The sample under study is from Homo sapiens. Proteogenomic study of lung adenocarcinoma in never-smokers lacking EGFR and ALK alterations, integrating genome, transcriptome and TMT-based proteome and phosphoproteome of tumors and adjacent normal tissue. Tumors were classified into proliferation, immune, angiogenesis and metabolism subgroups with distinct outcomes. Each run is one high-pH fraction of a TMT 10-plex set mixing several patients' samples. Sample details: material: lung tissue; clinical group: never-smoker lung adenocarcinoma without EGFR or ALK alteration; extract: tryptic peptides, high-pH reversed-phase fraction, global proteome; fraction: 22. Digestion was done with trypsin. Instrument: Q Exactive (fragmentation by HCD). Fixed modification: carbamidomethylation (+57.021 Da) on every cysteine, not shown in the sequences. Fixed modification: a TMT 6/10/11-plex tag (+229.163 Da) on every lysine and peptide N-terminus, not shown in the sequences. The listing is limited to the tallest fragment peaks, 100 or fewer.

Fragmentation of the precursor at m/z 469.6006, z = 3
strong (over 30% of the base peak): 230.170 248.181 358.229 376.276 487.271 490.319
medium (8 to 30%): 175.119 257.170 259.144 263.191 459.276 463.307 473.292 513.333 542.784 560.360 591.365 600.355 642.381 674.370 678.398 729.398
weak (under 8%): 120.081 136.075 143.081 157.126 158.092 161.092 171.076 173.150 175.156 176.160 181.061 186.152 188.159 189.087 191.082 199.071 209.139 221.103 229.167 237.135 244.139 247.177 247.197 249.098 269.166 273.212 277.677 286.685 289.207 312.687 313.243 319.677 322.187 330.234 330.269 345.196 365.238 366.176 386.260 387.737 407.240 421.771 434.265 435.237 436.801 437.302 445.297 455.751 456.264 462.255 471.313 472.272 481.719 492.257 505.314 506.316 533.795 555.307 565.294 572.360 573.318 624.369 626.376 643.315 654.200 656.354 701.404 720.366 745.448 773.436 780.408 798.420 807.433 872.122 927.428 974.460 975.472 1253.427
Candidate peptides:
  QEIESTNK, probability 99%
Mods: only the fixed ones
Theoretical neutral mass: 1405.7819 Da
Source protein: Intersectin-1 (ITSN1, Q15811)
Residues: 508-515
Protein's organism: Homo sapiens
Precursor neutral mass: 1405.780 Da
Residues the ladder does not order: none
Peak identities: y1 at 376.276; y2 at 490.319; y3 at 591.365; y4 at 678.398; y5 at 807.433; b1 at 358.229; b2 at 487.271; b3 at 600.355; b4 at 729.398; y2-NH3 at 473.292; b5-H2O at 798.420; a1 at 330.234; a2 at 459.276; a3 at 572.360; a4 at 701.404; whole tag at 230.170